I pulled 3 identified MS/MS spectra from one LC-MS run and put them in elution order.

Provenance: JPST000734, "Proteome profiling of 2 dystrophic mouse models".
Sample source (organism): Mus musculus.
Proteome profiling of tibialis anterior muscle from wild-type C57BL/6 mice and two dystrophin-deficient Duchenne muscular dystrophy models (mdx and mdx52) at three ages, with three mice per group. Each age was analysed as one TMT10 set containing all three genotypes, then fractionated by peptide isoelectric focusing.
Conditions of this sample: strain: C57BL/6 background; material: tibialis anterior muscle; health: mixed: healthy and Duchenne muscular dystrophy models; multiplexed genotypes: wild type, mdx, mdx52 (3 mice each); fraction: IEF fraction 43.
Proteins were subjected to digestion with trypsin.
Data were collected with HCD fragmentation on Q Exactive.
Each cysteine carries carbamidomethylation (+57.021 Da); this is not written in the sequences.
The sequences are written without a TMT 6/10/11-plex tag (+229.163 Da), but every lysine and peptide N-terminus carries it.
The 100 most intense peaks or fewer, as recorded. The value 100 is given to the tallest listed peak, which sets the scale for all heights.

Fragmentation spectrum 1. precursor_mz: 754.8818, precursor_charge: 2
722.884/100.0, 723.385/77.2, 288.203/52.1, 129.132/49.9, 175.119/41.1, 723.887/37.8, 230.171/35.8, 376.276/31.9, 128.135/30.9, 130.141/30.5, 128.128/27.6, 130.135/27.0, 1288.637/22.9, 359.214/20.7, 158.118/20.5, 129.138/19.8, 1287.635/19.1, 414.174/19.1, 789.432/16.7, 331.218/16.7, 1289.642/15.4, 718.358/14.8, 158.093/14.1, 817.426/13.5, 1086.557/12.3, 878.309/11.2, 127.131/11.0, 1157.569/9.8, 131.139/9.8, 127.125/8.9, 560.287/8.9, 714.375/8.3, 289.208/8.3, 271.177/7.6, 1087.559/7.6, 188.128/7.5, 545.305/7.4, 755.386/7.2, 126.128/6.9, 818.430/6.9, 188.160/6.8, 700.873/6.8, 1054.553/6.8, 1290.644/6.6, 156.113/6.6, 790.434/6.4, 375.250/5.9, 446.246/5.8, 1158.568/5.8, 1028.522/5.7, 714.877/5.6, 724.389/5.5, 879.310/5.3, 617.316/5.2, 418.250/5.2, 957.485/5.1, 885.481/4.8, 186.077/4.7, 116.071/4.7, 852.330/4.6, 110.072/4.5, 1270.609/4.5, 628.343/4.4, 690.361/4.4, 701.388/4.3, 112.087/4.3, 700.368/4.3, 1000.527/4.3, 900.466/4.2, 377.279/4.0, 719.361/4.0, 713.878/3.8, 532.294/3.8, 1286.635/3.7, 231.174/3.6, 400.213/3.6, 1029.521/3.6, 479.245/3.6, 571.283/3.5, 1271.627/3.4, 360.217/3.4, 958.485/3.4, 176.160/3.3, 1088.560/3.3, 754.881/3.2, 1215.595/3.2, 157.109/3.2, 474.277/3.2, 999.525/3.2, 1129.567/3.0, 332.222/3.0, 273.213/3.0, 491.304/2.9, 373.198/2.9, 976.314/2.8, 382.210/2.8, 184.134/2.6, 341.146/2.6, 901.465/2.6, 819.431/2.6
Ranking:
* ESNGTVM[+15.9949]GAELR	very high
PTMs: oxidation on M7
Formula: C58[13C]4H106N17[15N]O23S
Explained intensity: 73%
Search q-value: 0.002
Source protein: Myosin light chain 4 (Myl4, P09541)
Fragment ions:
* 112.087 = immonium R-NH3
* 126.128 = tag reporter
* 127.125 = tag reporter
* 127.131 = tag reporter
* 128.128 = tag reporter
* 128.135 = tag reporter
* 129.132 = tag reporter
* 129.138 = tag reporter
* 130.135 = tag reporter
* 130.141 = tag reporter
* 131.139 = tag reporter
* 157.109 = y1-H2O
* 158.093 = y1-NH3
* 175.119 = y1
* 230.171 = cleaved tag
* 231.174 = cleaved tag iso1
* 271.177 = y2-NH3
* 288.203 = y2
* 289.208 = y2 iso1
* 331.218 = a1
* 332.222 = a1 iso1
* 359.214 = b1
* 360.217 = b1 iso1
* 418.250 = a2
* 446.246 = b2
* 532.294 = a3
* 545.305 = y5
* 560.287 = b3
* 617.316 = b4
* 628.343 = y6-CH4SO
* 690.361 = a5
* 718.358 = b5
* 719.361 = b5 iso1
* 722.884 = precursor-CH4SO²⁺
* 723.385 = precursor-CH4SO²⁺ iso1
* 723.887 = precursor-CH4SO²⁺ iso2
* 724.389 = precursor-CH4SO²⁺ iso3
* 754.881 = precursor²⁺
* 789.432 = a6
* 790.434 = a6 iso1
* 817.426 = b6
* 818.430 = b6 iso1
* 819.431 = b6 iso2
* 885.481 = y9-CH4SO
* 900.466 = b7-CH4SO
* 901.465 = b7-CH4SO iso1
* 957.485 = b8-CH4SO
* 958.485 = b8-CH4SO iso1
* 999.525 = y10-CH4SO
* 1028.522 = b9-CH4SO
* 1029.521 = b9-CH4SO iso1
* 1086.557 = y11-CH4SO
* 1087.559 = y11-CH4SO iso1
* 1088.560 = y11-CH4SO iso2
* 1157.569 = b10-CH4SO
* 1158.568 = b10-CH4SO iso1

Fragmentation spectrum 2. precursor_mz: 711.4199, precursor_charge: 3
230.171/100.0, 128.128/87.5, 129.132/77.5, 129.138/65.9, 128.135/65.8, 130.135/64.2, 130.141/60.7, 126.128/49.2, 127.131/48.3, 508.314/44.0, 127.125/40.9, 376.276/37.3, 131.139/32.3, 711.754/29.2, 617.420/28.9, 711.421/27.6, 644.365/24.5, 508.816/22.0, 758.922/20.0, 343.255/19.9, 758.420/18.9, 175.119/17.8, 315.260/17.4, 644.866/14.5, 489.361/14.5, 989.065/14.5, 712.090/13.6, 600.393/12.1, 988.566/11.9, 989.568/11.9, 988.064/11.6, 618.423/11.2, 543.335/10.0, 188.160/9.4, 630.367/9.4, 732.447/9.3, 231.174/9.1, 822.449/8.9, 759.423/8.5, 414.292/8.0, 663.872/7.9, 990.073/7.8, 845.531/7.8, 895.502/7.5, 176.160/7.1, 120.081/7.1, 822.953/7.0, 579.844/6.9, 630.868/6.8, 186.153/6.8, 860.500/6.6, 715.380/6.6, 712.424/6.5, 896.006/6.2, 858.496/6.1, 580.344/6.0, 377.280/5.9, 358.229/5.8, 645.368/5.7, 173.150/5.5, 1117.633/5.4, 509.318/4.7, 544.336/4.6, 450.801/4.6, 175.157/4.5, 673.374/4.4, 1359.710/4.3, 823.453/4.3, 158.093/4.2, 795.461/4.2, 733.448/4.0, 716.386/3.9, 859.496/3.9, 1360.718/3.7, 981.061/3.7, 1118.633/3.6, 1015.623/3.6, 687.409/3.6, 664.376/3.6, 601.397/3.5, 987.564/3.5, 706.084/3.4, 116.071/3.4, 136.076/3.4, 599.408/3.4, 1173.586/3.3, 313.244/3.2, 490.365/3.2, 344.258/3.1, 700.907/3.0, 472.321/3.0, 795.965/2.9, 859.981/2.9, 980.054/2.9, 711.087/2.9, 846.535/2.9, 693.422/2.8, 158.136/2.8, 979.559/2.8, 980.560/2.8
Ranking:
* IAEKDEEIEQLK	very high
PTMs: only the fixed ones
Formula: C86[13C]12H165N18[15N]3O30
Explained intensity: 78%
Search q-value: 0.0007
Source protein: Myosin-3 (Myh3, P13541)
Fragment ions:
* 126.128 = tag reporter
* 127.125 = tag reporter
* 127.131 = tag reporter
* 128.128 = tag reporter
* 128.135 = tag reporter
* 129.132 = tag reporter
* 129.138 = tag reporter
* 130.135 = tag reporter
* 130.141 = tag reporter
* 131.139 = tag reporter
* 230.171 = cleaved tag
* 231.174 = cleaved tag iso1
* 315.260 = a1
* 343.255 = b1
* 344.258 = b1 iso1
* 376.276 = y1
* 377.280 = y1 iso1
* 414.292 = b2
* 450.801 = b4²⁺
* 489.361 = y2
* 490.365 = y2 iso1
* 508.314 = b5²⁺
* 508.816 = b5²⁺ iso1
* 509.318 = b5²⁺ iso2
* 543.335 = b3
* 544.336 = b3 iso1
* 599.408 = y3-H2O
* 600.393 = y3-NH3
* 601.397 = y3-NH3 iso1
* 617.420 = y3
* 618.423 = y3 iso1
* 673.374 = internal AEKD
* 711.421 = precursor³⁺
* 711.754 = precursor³⁺ iso1
* 712.090 = precursor³⁺ iso2
* 712.424 = precursor³⁺ iso3
* 758.420 = b9²⁺
* 758.922 = b9²⁺ iso1
* 759.423 = b9²⁺ iso2
* 795.461 = y9²⁺
* 795.965 = y9²⁺ iso1
* 822.449 = b10²⁺
* 822.953 = b10²⁺ iso1
* 823.453 = b10²⁺ iso2
* 859.981 = y10²⁺
* 895.502 = y11²⁺
* 896.006 = y11²⁺ iso1
* 1015.623 = b5
* 1117.633 = y7
* 1118.633 = y7 iso1

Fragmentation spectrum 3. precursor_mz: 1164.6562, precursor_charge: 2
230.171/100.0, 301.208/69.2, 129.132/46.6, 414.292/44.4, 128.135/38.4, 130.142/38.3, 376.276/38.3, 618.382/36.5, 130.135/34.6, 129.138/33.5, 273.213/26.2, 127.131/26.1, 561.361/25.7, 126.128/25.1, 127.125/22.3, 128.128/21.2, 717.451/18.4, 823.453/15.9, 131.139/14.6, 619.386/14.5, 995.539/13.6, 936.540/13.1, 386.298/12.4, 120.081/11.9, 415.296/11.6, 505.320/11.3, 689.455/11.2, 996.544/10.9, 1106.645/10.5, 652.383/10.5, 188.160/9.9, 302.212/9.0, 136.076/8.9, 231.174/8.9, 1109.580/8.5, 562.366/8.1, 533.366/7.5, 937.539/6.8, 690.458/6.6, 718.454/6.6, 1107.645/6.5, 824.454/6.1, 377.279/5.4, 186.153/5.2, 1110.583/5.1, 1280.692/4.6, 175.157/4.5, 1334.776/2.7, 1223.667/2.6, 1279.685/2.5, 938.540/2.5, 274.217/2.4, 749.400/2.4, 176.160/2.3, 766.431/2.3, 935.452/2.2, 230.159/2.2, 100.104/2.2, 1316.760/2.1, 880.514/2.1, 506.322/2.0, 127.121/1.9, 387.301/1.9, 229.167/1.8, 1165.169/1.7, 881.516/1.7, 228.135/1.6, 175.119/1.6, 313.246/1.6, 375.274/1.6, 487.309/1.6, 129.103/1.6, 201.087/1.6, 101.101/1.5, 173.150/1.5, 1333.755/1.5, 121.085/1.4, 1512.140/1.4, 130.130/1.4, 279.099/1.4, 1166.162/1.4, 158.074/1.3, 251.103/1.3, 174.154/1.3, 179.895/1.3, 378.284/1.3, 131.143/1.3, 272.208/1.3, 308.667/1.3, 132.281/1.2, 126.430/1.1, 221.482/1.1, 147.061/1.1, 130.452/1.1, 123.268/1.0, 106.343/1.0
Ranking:
* ALFGVYDNIGILGNFEK	very high
PTMs: only the fixed ones
Formula: C104[13C]8H172N22[15N]2O29
Explained intensity: 93%
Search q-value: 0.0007
Source protein: Large ribosomal subunit protein mL51 (Mrpl51, Q9CPY1)
Fragment ions:
* 120.081 = immonium F
* 121.085 = immonium F iso1
* 126.128 = tag reporter
* 127.121 = tag reporter
* 127.125 = tag reporter
* 127.131 = tag reporter
* 128.128 = tag reporter
* 128.135 = tag reporter
* 129.132 = tag reporter
* 129.138 = tag reporter
* 130.130 = tag reporter
* 130.135 = tag reporter
* 130.142 = tag reporter
* 131.139 = tag reporter
* 131.143 = tag reporter
* 136.076 = immonium Y
* 228.135 = internal NI
* 230.171 = cleaved tag
* 231.174 = cleaved tag iso1
* 251.103 = internal YD-CO
* 273.213 = a1
* 274.217 = a1 iso1
* 279.099 = internal YD
* 301.208 = b1
* 302.212 = b1 iso1
* 376.276 = y1
* 377.279 = y1 iso1
* 378.284 = y1 iso2
* 386.298 = a2
* 387.301 = a2 iso1
* 414.292 = b2
* 415.296 = b2 iso1
* 487.309 = y2-H2O
* 505.320 = y2
* 506.322 = y2 iso1
* 533.366 = a3
* 561.361 = b3
* 562.366 = b3 iso1
* 618.382 = b4
* 619.386 = b4 iso1
* 652.383 = y3
* 689.455 = a5
* 690.458 = a5 iso1
* 717.451 = b5
* 718.454 = b5 iso1
* 749.400 = y4-NH3
* 766.431 = y4
* 823.453 = y5
* 824.454 = y5 iso1
* 880.514 = b6
* 881.516 = b6 iso1
* 936.540 = y6
* 937.539 = y6 iso1
* 938.540 = y6 iso2
* 995.539 = b7
* 996.544 = b7 iso1
* 1106.645 = y8
* 1107.645 = y8 iso1
* 1109.580 = b8
* 1110.583 = b8 iso1
* 1279.685 = b10